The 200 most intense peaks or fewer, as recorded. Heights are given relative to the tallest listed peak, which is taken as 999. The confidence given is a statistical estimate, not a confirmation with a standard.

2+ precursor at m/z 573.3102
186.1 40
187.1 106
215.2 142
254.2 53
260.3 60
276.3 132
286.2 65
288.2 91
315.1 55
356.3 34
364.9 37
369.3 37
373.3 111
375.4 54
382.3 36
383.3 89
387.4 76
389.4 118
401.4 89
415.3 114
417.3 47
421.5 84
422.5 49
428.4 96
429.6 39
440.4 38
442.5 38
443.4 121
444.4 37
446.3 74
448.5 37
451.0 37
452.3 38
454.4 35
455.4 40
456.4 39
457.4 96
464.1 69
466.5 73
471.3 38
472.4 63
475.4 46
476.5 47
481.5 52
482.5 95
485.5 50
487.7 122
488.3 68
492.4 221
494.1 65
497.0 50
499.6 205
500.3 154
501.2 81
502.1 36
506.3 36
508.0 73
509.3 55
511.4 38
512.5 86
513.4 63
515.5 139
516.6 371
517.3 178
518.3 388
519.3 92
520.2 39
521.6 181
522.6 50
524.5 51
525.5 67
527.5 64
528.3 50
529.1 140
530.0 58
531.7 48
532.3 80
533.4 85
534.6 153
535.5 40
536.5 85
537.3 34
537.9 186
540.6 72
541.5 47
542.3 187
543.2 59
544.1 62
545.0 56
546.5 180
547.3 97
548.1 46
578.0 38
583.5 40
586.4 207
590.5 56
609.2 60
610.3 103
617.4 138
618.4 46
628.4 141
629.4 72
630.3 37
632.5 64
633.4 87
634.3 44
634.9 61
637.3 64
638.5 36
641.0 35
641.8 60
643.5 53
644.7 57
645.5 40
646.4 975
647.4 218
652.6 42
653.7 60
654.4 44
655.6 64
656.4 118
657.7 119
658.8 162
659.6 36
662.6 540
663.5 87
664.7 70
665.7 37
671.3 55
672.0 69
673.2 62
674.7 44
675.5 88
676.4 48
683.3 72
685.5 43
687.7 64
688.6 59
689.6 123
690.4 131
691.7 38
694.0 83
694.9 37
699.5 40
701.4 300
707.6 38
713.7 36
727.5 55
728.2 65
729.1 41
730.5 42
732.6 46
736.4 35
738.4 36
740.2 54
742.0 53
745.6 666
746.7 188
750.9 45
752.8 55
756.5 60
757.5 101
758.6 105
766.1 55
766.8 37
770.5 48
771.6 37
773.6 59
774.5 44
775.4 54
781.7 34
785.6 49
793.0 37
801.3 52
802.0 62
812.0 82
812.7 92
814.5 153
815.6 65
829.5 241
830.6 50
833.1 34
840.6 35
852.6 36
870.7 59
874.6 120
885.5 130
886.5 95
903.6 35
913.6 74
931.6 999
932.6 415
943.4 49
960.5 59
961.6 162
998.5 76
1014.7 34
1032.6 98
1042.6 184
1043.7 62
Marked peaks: a2 = 187.1, b2 = 215.2, b3-H2O = 254.2, y2 = 276.3, a4 or y6^2+ = 373.3, b4-H2O = 383.3, y3 = 389.4, b4 = 401.4, y9^2+ = 516.6, y4 = 518.3, y4 M+1 = 519.3, b6-H2O = 610.3, b6 or y5-H2O = 628.4, y5 = 646.4, y5 M+1 = 647.4, y6-H2O = 727.5, y6 = 745.6, y6 M+1 = 746.7, b7 = 757.5, y7 = 874.6, y8-H2O = 913.6, y8 = 931.6, y8 M+1 = 932.6, y9 = 1032.6
ID: LTGEVQEITR (99%)
Calculated monoisotopic mass: 1144.6088 Da
Error: -2.6 ppm
Share of listed intensity explained: 31%
Protein: Tektin (TEKT1, A0A8V1AN17)
Location: 358-367
Protein's organism: Gallus gallus

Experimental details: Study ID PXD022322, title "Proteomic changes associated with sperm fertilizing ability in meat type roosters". This one is from Gallus gallus. Sample details: material: spermatozoa. The sample was digested using trypsin. Measurements were performed with LTQ Orbitrap Velos as the instrument. Fragment m/z values are accurate only to about 0.5.